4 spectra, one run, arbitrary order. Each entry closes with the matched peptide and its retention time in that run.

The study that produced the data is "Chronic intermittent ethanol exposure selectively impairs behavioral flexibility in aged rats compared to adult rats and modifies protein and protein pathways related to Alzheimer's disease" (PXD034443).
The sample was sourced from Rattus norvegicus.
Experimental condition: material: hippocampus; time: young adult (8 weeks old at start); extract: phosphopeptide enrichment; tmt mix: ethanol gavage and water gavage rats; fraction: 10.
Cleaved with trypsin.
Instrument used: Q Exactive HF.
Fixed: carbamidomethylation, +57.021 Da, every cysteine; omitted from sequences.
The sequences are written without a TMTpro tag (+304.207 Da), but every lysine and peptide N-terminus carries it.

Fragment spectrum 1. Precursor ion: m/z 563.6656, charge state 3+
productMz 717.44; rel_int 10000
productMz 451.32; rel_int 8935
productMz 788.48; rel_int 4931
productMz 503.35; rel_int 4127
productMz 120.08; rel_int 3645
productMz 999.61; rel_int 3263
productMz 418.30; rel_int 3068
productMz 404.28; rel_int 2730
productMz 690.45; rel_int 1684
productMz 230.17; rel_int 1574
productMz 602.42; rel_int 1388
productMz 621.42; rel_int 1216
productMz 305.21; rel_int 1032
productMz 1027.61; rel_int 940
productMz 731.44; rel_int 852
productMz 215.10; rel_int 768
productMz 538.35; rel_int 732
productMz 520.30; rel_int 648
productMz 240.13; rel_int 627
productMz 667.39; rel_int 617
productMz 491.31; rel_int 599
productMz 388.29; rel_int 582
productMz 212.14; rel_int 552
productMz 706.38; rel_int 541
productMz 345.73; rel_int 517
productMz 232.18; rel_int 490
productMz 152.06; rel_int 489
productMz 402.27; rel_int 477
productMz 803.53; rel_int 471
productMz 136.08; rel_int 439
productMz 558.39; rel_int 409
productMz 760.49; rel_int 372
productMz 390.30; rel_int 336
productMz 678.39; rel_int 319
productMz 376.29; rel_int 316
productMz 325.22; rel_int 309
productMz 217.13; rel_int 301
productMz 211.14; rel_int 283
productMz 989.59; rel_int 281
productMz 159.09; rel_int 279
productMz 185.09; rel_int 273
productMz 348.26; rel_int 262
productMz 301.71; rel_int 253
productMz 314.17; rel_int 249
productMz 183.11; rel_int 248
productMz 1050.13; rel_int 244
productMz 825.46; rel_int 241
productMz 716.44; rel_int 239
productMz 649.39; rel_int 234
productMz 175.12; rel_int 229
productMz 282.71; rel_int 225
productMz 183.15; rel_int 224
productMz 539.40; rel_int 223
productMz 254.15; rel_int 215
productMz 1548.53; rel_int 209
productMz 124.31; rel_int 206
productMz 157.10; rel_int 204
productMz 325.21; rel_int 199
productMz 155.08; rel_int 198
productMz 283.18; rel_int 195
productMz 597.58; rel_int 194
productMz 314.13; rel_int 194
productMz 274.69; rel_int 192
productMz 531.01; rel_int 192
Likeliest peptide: VVVDALS(+79.97)GLK (high)
Fragment assignments:
productMz 717.44; rel_int 10000; annotation b4
productMz 451.32; rel_int 8935; annotation y1
productMz 788.48; rel_int 4931; annotation b5
productMz 503.35; rel_int 4127; annotation b2
productMz 120.08; rel_int 3645; annotation ?
productMz 999.61; rel_int 3263; annotation ?
productMz 418.30; rel_int 3068; annotation ?
productMz 404.28; rel_int 2730; annotation b1
productMz 690.45; rel_int 1684; annotation y4-H3PO4
productMz 230.17; rel_int 1574; annotation ?
productMz 602.42; rel_int 1388; annotation b3
productMz 621.42; rel_int 1216; annotation y3
productMz 305.21; rel_int 1032; annotation whole tag
productMz 1027.61; rel_int 940; annotation b8-H3PO4
productMz 731.44; rel_int 852; annotation ?
productMz 215.10; rel_int 768; annotation VD internal
productMz 538.35; rel_int 732; annotation ?
productMz 520.30; rel_int 648; annotation ?
productMz 240.13; rel_int 627; annotation ?
productMz 667.39; rel_int 617; annotation ?
productMz 491.31; rel_int 599; annotation ?
productMz 388.29; rel_int 582; annotation ?
productMz 212.14; rel_int 552; annotation ?
productMz 706.38; rel_int 541; annotation ?
productMz 345.73; rel_int 517; annotation y4-H3PO4++
productMz 232.18; rel_int 490; annotation ?
productMz 152.06; rel_int 489; annotation ?
productMz 402.27; rel_int 477; annotation y5-H3PO4++
productMz 803.53; rel_int 471; annotation y5-H3PO4
productMz 136.08; rel_int 439; annotation ?
productMz 558.39; rel_int 409; annotation ?
productMz 760.49; rel_int 372; annotation a5
productMz 390.30; rel_int 336; annotation ?
productMz 678.39; rel_int 319; annotation ?
productMz 376.29; rel_int 316; annotation a1
productMz 325.22; rel_int 309; annotation ?
productMz 217.13; rel_int 301; annotation ?
productMz 211.14; rel_int 283; annotation ?
productMz 989.59; rel_int 281; annotation y7-H3PO4
productMz 159.09; rel_int 279; annotation ?
productMz 185.09; rel_int 273; annotation ?
productMz 348.26; rel_int 262; annotation ?
productMz 301.71; rel_int 253; annotation ?
productMz 314.17; rel_int 249; annotation VVD internal
productMz 183.11; rel_int 248; annotation ?
productMz 1050.13; rel_int 244; annotation ?
productMz 825.46; rel_int 241; annotation ?
productMz 716.44; rel_int 239; annotation ?
productMz 649.39; rel_int 234; annotation ?
productMz 175.12; rel_int 229; annotation ?
productMz 282.71; rel_int 225; annotation y2++
productMz 183.15; rel_int 224; annotation ?
productMz 539.40; rel_int 223; annotation ?
productMz 254.15; rel_int 215; annotation ?
productMz 1548.53; rel_int 209; annotation ?
productMz 124.31; rel_int 206; annotation ?
productMz 157.10; rel_int 204; annotation ?
productMz 325.21; rel_int 199; annotation ?
productMz 155.08; rel_int 198; annotation ?
productMz 283.18; rel_int 195; annotation ?
productMz 597.58; rel_int 194; annotation ?
productMz 314.13; rel_int 194; annotation ?
productMz 274.69; rel_int 192; annotation ?
productMz 531.01; rel_int 192; annotation precursor-H3PO4+++
Retention time: 109.2 min

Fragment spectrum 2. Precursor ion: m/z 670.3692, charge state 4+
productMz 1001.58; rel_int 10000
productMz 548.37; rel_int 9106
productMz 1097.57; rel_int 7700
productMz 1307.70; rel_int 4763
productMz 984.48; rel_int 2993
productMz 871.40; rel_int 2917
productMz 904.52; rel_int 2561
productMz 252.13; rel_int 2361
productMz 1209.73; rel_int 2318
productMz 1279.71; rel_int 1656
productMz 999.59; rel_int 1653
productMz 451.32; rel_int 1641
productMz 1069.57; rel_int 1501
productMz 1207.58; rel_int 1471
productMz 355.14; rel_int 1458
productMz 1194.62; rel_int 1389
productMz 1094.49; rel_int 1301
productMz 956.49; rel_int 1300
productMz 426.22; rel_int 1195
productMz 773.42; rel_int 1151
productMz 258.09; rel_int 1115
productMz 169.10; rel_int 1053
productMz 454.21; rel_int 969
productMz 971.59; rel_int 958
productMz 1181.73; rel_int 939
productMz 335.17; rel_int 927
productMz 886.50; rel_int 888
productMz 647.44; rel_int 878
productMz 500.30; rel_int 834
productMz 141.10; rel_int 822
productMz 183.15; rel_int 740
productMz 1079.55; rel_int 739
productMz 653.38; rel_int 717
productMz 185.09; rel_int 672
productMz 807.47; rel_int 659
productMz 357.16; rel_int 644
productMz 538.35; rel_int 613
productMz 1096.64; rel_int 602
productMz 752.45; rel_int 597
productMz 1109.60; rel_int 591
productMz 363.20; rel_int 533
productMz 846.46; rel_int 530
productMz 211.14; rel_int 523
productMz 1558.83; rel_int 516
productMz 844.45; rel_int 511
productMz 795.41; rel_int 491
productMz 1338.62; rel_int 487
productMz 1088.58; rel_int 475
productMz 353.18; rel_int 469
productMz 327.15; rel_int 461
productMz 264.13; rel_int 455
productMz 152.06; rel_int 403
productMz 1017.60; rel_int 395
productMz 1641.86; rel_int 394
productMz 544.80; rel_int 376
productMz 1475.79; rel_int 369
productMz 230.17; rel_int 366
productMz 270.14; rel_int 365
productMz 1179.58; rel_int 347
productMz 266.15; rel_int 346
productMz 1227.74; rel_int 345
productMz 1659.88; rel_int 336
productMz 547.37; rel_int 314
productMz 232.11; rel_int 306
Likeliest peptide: RGS(+79.97)ADIIPLPATTPPCVPK (high)
Fragment assignments:
productMz 1001.58; rel_int 10000; annotation y6
productMz 548.37; rel_int 9106; annotation y2
productMz 1097.57; rel_int 7700; annotation b7
productMz 1307.70; rel_int 4763; annotation b9
productMz 984.48; rel_int 2993; annotation b6
productMz 871.40; rel_int 2917; annotation b5
productMz 904.52; rel_int 2561; annotation y5
productMz 252.13; rel_int 2361; annotation PAT-H2O internal
productMz 1209.73; rel_int 2318; annotation b9-H3PO4
productMz 1279.71; rel_int 1656; annotation a9
productMz 999.59; rel_int 1653; annotation b7-H3PO4
productMz 451.32; rel_int 1641; annotation y1
productMz 1069.57; rel_int 1501; annotation a7
productMz 1207.58; rel_int 1471; annotation ?
productMz 355.14; rel_int 1458; annotation PPC internal
productMz 1194.62; rel_int 1389; annotation b8
productMz 1094.49; rel_int 1301; annotation ?
productMz 956.49; rel_int 1300; annotation a6
productMz 426.22; rel_int 1195; annotation ?
productMz 773.42; rel_int 1151; annotation b5-H3PO4
productMz 258.09; rel_int 1115; annotation PC internal
productMz 169.10; rel_int 1053; annotation PA internal
productMz 454.21; rel_int 969; annotation PPCV internal
productMz 971.59; rel_int 958; annotation ?
productMz 1181.73; rel_int 939; annotation ?
productMz 335.17; rel_int 927; annotation ?
productMz 886.50; rel_int 888; annotation b6-H3PO4
productMz 647.44; rel_int 878; annotation y3
productMz 500.30; rel_int 834; annotation b7-H3PO4++
productMz 141.10; rel_int 822; annotation PA-CO internal
productMz 183.15; rel_int 740; annotation IP-CO internal
productMz 1079.55; rel_int 739; annotation b7-H2O
productMz 653.38; rel_int 717; annotation ?
productMz 185.09; rel_int 672; annotation ?
productMz 807.47; rel_int 659; annotation y4
productMz 357.16; rel_int 644; annotation PCV internal
productMz 538.35; rel_int 613; annotation ?
productMz 1096.64; rel_int 602; annotation b8-H3PO4
productMz 752.45; rel_int 597; annotation ?
productMz 1109.60; rel_int 591; annotation ?
productMz 363.20; rel_int 533; annotation ?
productMz 846.46; rel_int 530; annotation ?
productMz 211.14; rel_int 523; annotation IP internal
productMz 1558.83; rel_int 516; annotation b12-H2O
productMz 844.45; rel_int 511; annotation ?
productMz 795.41; rel_int 491; annotation ?
productMz 1338.62; rel_int 487; annotation ?
productMz 1088.58; rel_int 475; annotation ?
productMz 353.18; rel_int 469; annotation ?
productMz 327.15; rel_int 461; annotation ?
productMz 264.13; rel_int 455; annotation ?
productMz 152.06; rel_int 403; annotation ?
productMz 1017.60; rel_int 395; annotation ?
productMz 1641.86; rel_int 394; annotation ?
productMz 544.80; rel_int 376; annotation ?
productMz 1475.79; rel_int 369; annotation b11
productMz 230.17; rel_int 366; annotation ?
productMz 270.14; rel_int 365; annotation PAT internal
productMz 1179.58; rel_int 347; annotation ?
productMz 266.15; rel_int 346; annotation ?
productMz 1227.74; rel_int 345; annotation ?
productMz 1659.88; rel_int 336; annotation b13-H2O
productMz 547.37; rel_int 314; annotation ?
productMz 232.11; rel_int 306; annotation ?
Retention time: 100.8 min

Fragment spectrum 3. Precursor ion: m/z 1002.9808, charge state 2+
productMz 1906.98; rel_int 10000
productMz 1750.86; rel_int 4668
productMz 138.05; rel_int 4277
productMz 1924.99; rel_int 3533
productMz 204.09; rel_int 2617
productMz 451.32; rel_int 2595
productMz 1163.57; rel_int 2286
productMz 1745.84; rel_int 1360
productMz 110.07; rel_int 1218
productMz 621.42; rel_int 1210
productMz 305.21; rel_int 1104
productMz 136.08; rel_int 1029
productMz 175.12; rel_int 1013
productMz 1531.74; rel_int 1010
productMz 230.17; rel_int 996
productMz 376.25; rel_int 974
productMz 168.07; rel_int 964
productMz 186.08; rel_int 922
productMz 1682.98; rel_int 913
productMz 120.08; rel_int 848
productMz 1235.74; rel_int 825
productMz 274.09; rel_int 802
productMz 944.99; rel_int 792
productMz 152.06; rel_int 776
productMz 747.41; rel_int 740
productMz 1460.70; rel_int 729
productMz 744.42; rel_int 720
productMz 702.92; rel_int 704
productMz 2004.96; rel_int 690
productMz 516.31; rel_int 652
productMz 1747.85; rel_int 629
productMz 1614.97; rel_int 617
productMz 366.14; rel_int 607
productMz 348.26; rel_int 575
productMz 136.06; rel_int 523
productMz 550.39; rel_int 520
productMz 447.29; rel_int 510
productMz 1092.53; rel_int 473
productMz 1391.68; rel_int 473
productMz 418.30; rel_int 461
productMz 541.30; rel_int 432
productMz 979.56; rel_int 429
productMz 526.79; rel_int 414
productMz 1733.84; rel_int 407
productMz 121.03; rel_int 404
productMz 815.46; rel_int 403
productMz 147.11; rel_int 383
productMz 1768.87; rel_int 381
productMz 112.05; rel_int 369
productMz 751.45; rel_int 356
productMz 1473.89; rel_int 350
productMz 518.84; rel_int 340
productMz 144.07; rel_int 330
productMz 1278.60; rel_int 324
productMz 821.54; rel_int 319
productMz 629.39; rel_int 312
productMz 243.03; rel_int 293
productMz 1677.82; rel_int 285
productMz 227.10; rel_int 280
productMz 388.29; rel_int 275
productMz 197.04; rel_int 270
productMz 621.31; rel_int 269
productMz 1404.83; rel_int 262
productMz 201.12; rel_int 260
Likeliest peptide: AAS(+79.97)LDASEEALWTTR (high)
Fragment assignments:
productMz 1906.98; rel_int 10000; annotation ?
productMz 1750.86; rel_int 4668; annotation ?
productMz 138.05; rel_int 4277; annotation ?
productMz 1924.99; rel_int 3533; annotation ?
productMz 204.09; rel_int 2617; annotation ?
productMz 451.32; rel_int 2595; annotation ?
productMz 1163.57; rel_int 2286; annotation y10
productMz 1745.84; rel_int 1360; annotation ?
productMz 110.07; rel_int 1218; annotation ?
productMz 621.42; rel_int 1210; annotation ?
productMz 305.21; rel_int 1104; annotation whole tag
productMz 136.08; rel_int 1029; annotation ?
productMz 175.12; rel_int 1013; annotation y1
productMz 1531.74; rel_int 1010; annotation y14-H3PO4
productMz 230.17; rel_int 996; annotation ?
productMz 376.25; rel_int 974; annotation b1
productMz 168.07; rel_int 964; annotation ?
productMz 186.08; rel_int 922; annotation ?
productMz 1682.98; rel_int 913; annotation ?
productMz 120.08; rel_int 848; annotation ?
productMz 1235.74; rel_int 825; annotation ?
productMz 274.09; rel_int 802; annotation ?
productMz 944.99; rel_int 792; annotation ?
productMz 152.06; rel_int 776; annotation ?
productMz 747.41; rel_int 740; annotation y6
productMz 1460.70; rel_int 729; annotation y13-H3PO4
productMz 744.42; rel_int 720; annotation b5-H3PO4
productMz 702.92; rel_int 704; annotation ?
productMz 2004.96; rel_int 690; annotation precursor
productMz 516.31; rel_int 652; annotation b3-H3PO4
productMz 1747.85; rel_int 629; annotation ?
productMz 1614.97; rel_int 617; annotation ?
productMz 366.14; rel_int 607; annotation ?
productMz 348.26; rel_int 575; annotation a1
productMz 136.06; rel_int 523; annotation ?
productMz 550.39; rel_int 520; annotation ?
productMz 447.29; rel_int 510; annotation b2
productMz 1092.53; rel_int 473; annotation y9
productMz 1391.68; rel_int 473; annotation y12
productMz 418.30; rel_int 461; annotation ?
productMz 541.30; rel_int 432; annotation ?
productMz 979.56; rel_int 429; annotation ?
productMz 526.79; rel_int 414; annotation ?
productMz 1733.84; rel_int 407; annotation ?
productMz 121.03; rel_int 404; annotation ?
productMz 815.46; rel_int 403; annotation b6-H3PO4
productMz 147.11; rel_int 383; annotation ?
productMz 1768.87; rel_int 381; annotation ?
productMz 112.05; rel_int 369; annotation ?
productMz 751.45; rel_int 356; annotation ?
productMz 1473.89; rel_int 350; annotation ?
productMz 518.84; rel_int 340; annotation ?
productMz 144.07; rel_int 330; annotation ?
productMz 1278.60; rel_int 324; annotation y11
productMz 821.54; rel_int 319; annotation ?
productMz 629.39; rel_int 312; annotation b4-H3PO4
productMz 243.03; rel_int 293; annotation ?
productMz 1677.82; rel_int 285; annotation ?
productMz 227.10; rel_int 280; annotation ?
productMz 388.29; rel_int 275; annotation ?
productMz 197.04; rel_int 270; annotation ?
productMz 621.31; rel_int 269; annotation ?
productMz 1404.83; rel_int 262; annotation ?
productMz 201.12; rel_int 260; annotation ?
Retention time: 102.6 min

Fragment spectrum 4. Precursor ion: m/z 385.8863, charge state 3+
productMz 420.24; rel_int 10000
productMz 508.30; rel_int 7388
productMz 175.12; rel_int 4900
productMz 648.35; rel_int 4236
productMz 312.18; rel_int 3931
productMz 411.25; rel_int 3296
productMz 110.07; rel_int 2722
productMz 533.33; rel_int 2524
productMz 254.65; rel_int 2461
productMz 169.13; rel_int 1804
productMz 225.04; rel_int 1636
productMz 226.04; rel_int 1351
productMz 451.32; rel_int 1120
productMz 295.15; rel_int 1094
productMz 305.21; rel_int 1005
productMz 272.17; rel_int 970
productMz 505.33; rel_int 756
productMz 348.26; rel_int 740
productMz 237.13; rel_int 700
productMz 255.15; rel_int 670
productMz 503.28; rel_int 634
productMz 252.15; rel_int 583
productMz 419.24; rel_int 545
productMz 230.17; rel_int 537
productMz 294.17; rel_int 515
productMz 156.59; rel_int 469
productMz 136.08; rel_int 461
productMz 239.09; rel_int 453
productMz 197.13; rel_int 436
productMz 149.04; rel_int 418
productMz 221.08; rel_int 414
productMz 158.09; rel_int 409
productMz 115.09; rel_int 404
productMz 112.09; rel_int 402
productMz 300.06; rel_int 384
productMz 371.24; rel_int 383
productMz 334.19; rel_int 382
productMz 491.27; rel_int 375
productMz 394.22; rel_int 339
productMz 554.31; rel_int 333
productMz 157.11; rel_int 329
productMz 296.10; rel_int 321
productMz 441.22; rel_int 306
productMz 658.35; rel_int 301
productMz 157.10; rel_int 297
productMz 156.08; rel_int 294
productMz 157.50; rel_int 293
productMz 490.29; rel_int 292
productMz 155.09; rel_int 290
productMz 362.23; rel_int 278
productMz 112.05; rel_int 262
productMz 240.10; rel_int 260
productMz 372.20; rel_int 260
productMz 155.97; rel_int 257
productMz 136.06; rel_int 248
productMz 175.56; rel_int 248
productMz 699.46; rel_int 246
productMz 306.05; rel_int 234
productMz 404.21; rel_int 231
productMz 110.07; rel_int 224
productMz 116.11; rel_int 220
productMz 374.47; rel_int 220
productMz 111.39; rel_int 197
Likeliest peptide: DIDPVHR (high)
Fragment assignments:
productMz 420.24; rel_int 10000; annotation b1
productMz 508.30; rel_int 7388; annotation y4
productMz 175.12; rel_int 4900; annotation y1
productMz 648.35; rel_int 4236; annotation b3
productMz 312.18; rel_int 3931; annotation y2
productMz 411.25; rel_int 3296; annotation y3
productMz 110.07; rel_int 2722; annotation immonium H
productMz 533.33; rel_int 2524; annotation b2
productMz 254.65; rel_int 2461; annotation y4++
productMz 169.13; rel_int 1804; annotation PV-CO internal
productMz 225.04; rel_int 1636; annotation ?
productMz 226.04; rel_int 1351; annotation ?
productMz 451.32; rel_int 1120; annotation ?
productMz 295.15; rel_int 1094; annotation y2-NH3
productMz 305.21; rel_int 1005; annotation whole tag
productMz 272.17; rel_int 970; annotation ?
productMz 505.33; rel_int 756; annotation a2
productMz 348.26; rel_int 740; annotation ?
productMz 237.13; rel_int 700; annotation VH internal
productMz 255.15; rel_int 670; annotation ?
productMz 503.28; rel_int 634; annotation ?
productMz 252.15; rel_int 583; annotation ?
productMz 419.24; rel_int 545; annotation ?
productMz 230.17; rel_int 537; annotation ?
productMz 294.17; rel_int 515; annotation y2-H2O
productMz 156.59; rel_int 469; annotation y2++
productMz 136.08; rel_int 461; annotation ?
productMz 239.09; rel_int 453; annotation ?
productMz 197.13; rel_int 436; annotation PV internal
productMz 149.04; rel_int 418; annotation ?
productMz 221.08; rel_int 414; annotation ?
productMz 158.09; rel_int 409; annotation y1-NH3
productMz 115.09; rel_int 404; annotation ?
productMz 112.09; rel_int 402; annotation immonium R-NH3
productMz 300.06; rel_int 384; annotation ?
productMz 371.24; rel_int 383; annotation ?
productMz 334.19; rel_int 382; annotation PVH internal
productMz 491.27; rel_int 375; annotation b6++
productMz 394.22; rel_int 339; annotation y3-NH3
productMz 554.31; rel_int 333; annotation ?
productMz 157.11; rel_int 329; annotation y1-H2O
productMz 296.10; rel_int 321; annotation ?
productMz 441.22; rel_int 306; annotation ?
productMz 658.35; rel_int 301; annotation ?
productMz 157.10; rel_int 297; annotation ?
productMz 156.08; rel_int 294; annotation ?
productMz 157.50; rel_int 293; annotation ?
productMz 490.29; rel_int 292; annotation y4-H2O
productMz 155.09; rel_int 290; annotation ?
productMz 362.23; rel_int 278; annotation ?
productMz 112.05; rel_int 262; annotation ?
productMz 240.10; rel_int 260; annotation ?
productMz 372.20; rel_int 260; annotation ?
productMz 155.97; rel_int 257; annotation ?
productMz 136.06; rel_int 248; annotation ?
productMz 175.56; rel_int 248; annotation ?
productMz 699.46; rel_int 246; annotation ?
productMz 306.05; rel_int 234; annotation ?
productMz 404.21; rel_int 231; annotation ?
productMz 110.07; rel_int 224; annotation ?
productMz 116.11; rel_int 220; annotation ?
productMz 374.47; rel_int 220; annotation ?
productMz 111.39; rel_int 197; annotation ?
Retention time: 37.8 min